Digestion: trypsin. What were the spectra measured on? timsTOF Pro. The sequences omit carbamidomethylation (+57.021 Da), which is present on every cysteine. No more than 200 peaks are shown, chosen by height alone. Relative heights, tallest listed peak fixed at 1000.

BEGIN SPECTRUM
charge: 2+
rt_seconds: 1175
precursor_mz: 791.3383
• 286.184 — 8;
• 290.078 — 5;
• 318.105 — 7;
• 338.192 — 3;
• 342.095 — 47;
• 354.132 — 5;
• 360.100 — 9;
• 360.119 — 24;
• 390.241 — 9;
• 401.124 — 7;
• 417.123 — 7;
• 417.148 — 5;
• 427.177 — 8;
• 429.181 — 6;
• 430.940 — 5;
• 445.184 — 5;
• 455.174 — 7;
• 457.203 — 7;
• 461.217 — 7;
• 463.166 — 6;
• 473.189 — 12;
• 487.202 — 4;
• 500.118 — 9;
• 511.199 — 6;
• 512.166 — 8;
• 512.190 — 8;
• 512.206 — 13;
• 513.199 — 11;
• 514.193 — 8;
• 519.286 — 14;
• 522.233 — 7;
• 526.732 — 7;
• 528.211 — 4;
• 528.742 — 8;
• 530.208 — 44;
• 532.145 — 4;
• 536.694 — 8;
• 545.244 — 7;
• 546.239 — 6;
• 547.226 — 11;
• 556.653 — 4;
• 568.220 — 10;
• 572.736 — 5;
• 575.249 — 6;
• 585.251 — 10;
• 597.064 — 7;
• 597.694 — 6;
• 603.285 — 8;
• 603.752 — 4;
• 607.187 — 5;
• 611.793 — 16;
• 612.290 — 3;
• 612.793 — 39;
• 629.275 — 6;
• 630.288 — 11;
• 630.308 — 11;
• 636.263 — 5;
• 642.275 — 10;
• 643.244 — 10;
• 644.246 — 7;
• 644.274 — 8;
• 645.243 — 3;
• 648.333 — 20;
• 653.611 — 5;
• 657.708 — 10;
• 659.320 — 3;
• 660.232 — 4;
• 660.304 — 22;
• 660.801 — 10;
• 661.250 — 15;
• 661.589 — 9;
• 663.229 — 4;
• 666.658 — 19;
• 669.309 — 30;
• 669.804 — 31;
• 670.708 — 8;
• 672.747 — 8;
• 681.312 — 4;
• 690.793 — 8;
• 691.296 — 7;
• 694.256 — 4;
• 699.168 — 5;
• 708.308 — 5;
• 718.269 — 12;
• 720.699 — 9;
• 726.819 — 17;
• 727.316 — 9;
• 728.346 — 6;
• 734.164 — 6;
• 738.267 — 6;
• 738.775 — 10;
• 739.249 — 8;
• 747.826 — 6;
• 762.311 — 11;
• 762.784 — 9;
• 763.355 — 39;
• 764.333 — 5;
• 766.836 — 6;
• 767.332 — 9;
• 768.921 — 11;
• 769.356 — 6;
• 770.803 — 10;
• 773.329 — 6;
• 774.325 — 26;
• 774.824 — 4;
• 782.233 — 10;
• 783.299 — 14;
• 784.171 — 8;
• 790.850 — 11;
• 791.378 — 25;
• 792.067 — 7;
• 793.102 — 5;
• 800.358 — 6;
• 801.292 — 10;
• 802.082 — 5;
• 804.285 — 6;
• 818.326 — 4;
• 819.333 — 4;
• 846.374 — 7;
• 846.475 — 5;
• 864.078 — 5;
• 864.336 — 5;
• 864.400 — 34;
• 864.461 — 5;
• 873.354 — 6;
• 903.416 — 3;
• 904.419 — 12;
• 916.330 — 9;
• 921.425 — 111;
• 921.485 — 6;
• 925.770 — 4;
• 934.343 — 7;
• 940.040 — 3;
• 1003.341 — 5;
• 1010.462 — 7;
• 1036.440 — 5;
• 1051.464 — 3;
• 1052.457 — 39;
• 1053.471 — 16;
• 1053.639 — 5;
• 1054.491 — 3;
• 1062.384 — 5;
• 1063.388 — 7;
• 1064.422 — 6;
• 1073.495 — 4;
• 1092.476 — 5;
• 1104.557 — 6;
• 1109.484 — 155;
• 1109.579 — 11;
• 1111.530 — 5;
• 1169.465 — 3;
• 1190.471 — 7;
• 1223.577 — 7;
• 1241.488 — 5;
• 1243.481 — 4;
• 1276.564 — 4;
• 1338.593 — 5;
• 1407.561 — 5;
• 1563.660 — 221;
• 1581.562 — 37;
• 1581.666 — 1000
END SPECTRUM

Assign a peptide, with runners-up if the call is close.
EDDLGMGTDEESKR
Confidence in the match: 0.99
Alternative assignments: none

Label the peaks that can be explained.
1581.67 precursor+, 1109.48 y10+, 921.43 y8+, 342.10 b3-H2O+, 530.21 b5+, 763.36 y6+, 1052.46 y9+, 864.40 y7+, 669.80 y12++ 13C, 669.31 y12++, 660.30 y12-H2O++, 648.33 y5+, 726.82 y13++, 611.79 y11++, 661.25 b6+, 519.29 y4+, 512.21 b5-H2O+, 718.27 b7+, 473.19 b4+, 630.31 y5-H2O+, 660.80 y12-H2O++ 13C, 801.29 b8-H2O+, 643.24 b6-H2O+, 390.24 y3+, 727.32 y13++ 13C, 360.10 b3+, 916.33 b9-H2O+, 286.18 y2-NH3+, 603.29 y11-NH3++, 461.22 y8++, 526.73 y9++, 644.25 b6-H2O+ 13C, 934.34 b9+, 455.17 b4-H2O+, 1063.39 b10+, 546.24 y10-H2O++, 1092.48 y10-NH3+, 1407.56 b13+, 819.33 b8+, 612.29 y11++ 13C, 903.42 y8-H2O+